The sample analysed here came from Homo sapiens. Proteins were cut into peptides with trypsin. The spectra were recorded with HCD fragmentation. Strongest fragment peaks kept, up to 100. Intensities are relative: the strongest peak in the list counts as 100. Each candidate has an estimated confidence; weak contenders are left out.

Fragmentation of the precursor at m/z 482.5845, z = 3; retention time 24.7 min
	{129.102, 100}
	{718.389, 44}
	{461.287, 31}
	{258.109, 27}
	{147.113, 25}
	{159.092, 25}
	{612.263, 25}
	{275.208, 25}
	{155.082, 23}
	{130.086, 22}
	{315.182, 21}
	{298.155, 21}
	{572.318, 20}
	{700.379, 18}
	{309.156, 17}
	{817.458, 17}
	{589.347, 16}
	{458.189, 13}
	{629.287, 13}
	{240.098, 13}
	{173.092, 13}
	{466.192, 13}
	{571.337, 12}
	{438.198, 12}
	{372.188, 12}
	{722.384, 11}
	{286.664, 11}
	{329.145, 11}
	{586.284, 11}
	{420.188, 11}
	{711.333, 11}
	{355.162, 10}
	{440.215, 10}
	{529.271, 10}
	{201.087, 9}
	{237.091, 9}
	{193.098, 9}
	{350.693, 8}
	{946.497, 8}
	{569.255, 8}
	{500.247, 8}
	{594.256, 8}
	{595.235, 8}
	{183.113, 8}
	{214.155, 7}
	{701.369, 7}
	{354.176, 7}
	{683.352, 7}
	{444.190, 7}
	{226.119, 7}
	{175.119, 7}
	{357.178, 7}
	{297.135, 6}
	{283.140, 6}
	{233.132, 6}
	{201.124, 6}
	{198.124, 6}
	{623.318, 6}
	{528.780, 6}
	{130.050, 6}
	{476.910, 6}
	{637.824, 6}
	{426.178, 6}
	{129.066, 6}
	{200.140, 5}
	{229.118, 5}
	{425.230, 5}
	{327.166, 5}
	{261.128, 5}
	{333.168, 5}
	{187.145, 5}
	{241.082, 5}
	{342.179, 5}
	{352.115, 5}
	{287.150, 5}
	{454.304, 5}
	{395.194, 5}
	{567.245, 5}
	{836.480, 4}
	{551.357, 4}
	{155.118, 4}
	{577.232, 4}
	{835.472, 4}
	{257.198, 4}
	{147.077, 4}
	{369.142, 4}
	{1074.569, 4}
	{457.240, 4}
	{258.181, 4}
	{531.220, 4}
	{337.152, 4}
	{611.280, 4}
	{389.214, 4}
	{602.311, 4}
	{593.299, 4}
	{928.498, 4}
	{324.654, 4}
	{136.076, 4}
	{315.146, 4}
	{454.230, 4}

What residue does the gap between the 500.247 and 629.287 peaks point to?
Spacing 129.040 -> glutamate (E), residue mass 129.043.

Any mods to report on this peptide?
Modified: yes (carbamylation on the N-terminus).

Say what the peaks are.
147.113: y1
275.208: y2
461.287: y3
589.347: y4
718.389: y5
817.458: y6
946.497: y7
1074.569: y8
602.311: y9(2+)
637.824: y10(2+)
372.188: b3
500.247: b4
629.287: b5
315.146: b5(2+)
129.102: y1-H2O
130.086: y1-NH3
257.198: y2-H2O
258.181: y2-NH3
571.337: y4-H2O
572.318: y4-NH3
286.664: y4-NH3(2+)
700.379: y5-H2O
701.369: y5-NH3
350.693: y5-H2O(2+)
928.498: y7-H2O
528.780: y8-H2O(2+)
529.271: y8-NH3(2+)
593.299: y9-H2O(2+)
226.119: b2-NH3
354.176: b3-H2O
355.162: b3-NH3
611.280: b5-H2O
612.263: b5-NH3
711.333: b6-NH3
476.910: precursor-NH3(3+)
173.092: internal AE-CO
201.087: internal AE
201.124: internal EV-CO
229.118: internal EV
240.098: internal EQ-H2O
258.109: internal EQ
315.182: internal WK
329.145: internal AEQ
357.178: internal QEV
426.178: internal EQW-H2O
444.190: internal EQW
458.189: internal AEQE
159.092: Imm-W

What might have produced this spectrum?
(+43.01)-KAEQEVEQWKK (prob. 0.99)

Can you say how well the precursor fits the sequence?
Compared with the calculated m/z (482.5843), the error amounts to +0.4 ppm.